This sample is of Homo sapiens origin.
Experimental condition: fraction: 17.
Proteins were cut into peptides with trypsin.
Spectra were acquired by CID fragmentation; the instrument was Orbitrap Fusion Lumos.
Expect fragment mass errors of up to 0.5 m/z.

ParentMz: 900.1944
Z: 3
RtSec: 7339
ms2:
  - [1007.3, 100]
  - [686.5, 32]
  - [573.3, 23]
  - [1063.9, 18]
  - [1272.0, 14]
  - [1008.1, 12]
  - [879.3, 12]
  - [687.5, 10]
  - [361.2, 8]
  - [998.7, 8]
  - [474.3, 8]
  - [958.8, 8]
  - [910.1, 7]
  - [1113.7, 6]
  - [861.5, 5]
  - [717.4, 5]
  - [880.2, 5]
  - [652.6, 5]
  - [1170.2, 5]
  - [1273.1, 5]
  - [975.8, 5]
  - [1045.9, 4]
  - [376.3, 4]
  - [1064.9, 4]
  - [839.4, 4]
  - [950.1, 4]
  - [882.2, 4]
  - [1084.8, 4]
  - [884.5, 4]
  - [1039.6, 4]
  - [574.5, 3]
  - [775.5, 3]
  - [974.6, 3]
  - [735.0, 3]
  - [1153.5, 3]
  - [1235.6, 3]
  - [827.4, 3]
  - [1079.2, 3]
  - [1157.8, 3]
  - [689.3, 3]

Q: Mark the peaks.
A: 376.3 y1 | 861.5 y3 | 974.6 y4 | 652.6 y7++ | 910.1 y12++ | 958.8 y13++ | 1007.3 y14++ | 1063.9 y15++ | 361.2 b1 | 474.3 b2 | 573.3 b3 | 686.5 b4 | 827.4 b13++ | 574.5 b3 M+1 | 687.5 b4 M+1

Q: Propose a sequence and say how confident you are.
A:
1) [+229.1629]-MLVIPPGLSEEEEALQK[+229.1629]K[+229.1629] (0.99)